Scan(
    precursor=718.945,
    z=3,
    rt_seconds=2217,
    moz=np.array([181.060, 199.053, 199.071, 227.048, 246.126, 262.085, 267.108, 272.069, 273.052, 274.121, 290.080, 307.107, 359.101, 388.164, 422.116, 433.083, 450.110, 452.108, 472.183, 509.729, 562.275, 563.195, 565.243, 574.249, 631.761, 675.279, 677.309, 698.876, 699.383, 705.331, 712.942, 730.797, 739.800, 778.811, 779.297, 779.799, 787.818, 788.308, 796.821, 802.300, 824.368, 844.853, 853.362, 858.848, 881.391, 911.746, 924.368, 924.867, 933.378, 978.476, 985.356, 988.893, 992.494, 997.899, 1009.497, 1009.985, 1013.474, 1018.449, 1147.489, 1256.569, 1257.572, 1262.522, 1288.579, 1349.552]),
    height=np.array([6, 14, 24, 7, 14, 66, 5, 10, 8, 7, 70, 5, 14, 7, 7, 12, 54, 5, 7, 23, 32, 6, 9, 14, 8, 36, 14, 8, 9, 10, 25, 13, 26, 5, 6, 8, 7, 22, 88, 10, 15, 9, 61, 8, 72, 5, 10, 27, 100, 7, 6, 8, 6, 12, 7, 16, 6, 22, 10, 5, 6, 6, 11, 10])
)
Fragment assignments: [(562.275, "y4"), (824.368, "y6 +FD"), (881.391, "y7 +G"), (1018.449, "y8 +H"), (509.729, "y8^2"), (1147.489, "y9 +E"), (574.249, "y9^2"), (1262.522, "y10 +D"), (631.761, "y10^2"), (1349.552, "y11 +S"), (675.279, "y11^2"), (739.800, "y12^2 +E"), (796.821, "y13^2 +N"), (853.362, "y14^2 +L"), (933.378, "y15^2 +C[Carbamidomethyl]"), (997.899, "y16^2 +E"), (290.080, "b2 +C[Carbamidomethyl]E"), (450.110, "b3 +C[Carbamidomethyl]"), (563.195, "b4 +L"), (565.243, "y9-18^2"), (730.797, "y12-18^2"), (787.818, "y13-18^2"), (788.308, "y13-17^2"), (844.853, "y14-17^2"), (924.368, "y15-18^2"), (924.867, "y15-17^2"), (988.893, "y16-18^2"), (272.069, "b2-18"), (262.085, "a2"), (422.116, "a3"), (712.942, "precursor-18^3"), (246.126, "internal C[Carbamidomethyl]L-28"), (267.108, "internal EH"), (274.121, "internal C[Carbamidomethyl]L"), (388.164, "internal C[Carbamidomethyl]LN")]
Candidate sequences:
* C[Carbamidomethyl]EC[Carbamidomethyl]LNESDEHGFDNC[Carbamidomethyl]LR (99%)
Mods: carbamidomethylation on C1, carbamidomethylation on C3 and carbamidomethylation on C15 | Chemical formula: C84H127N27O34S3 | Monoisotopic mass: 2153.8201 Da | Cleavages seen: 12 of 16 | Protein: Thioredoxin-like protein 1 (TXNL1, O43396) | Taxon: Homo sapiens | Measured neutral mass: 2153.813 Da | Residues whose order the peaks leave open: F12-D13, N14-R17

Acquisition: The sample was sourced from Homo sapiens. Sample conditions: strain: BT-474; material: cultured breast cancer cells; extract: full proteome, hydrophilic strong anion exchange fractionation; fraction: 21. Fragmentation = HCD.